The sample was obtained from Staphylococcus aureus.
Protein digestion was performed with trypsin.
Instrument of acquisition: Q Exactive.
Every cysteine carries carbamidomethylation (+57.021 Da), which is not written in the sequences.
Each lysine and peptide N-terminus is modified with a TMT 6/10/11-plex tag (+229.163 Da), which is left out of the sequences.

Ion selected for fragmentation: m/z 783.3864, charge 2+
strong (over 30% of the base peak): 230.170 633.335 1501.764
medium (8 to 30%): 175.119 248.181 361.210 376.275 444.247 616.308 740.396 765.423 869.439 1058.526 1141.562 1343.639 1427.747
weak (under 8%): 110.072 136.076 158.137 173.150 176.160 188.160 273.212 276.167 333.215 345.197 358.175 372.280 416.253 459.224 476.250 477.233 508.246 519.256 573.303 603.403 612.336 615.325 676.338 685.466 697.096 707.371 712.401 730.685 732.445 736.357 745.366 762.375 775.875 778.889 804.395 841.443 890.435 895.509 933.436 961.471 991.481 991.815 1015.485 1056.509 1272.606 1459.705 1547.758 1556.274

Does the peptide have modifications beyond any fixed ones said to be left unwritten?
Yes, specifically oxidation on M2.

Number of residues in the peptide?
11 amino acid residues.

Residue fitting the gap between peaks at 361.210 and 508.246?
The difference is 147.036, which corresponds to methionine (M) with oxidation, residue mass 147.035.

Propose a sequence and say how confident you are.
MM[Oxidation]PAQEPPYTR - confident, 98%

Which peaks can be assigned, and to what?
136.08: immonium Y | 175.12: y1 | 230.17: tag ion | 276.17: y2 | 333.22: a1 | 358.18: internal PPY | 361.21: b1 | 444.25: b2-CH4SO | 459.22: internal PPYT | 508.25: b2 | 519.26: y4-NH3 | 612.34: b4-CH4SO | 615.33: y5-H2O | 616.31: y5-NH3 | 633.34: y5 | 676.34: b4 | 740.40: b5-CH4SO | 762.38: y6 | 804.40: b5 | 869.44: b6-CH4SO | 890.44: y7 | 933.44: b6 | 961.47: y8 | 1058.53: y9 | 1141.56: y10-CH4SO | 1272.61: b9-H2O

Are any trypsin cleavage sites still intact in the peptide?
Count: 0.

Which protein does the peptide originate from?
Alpha-acetolactate decarboxylase (TMSFP482_20890, A0A5S9EUG3), residues 125 to 135; it is shared, with other genes numbering 6.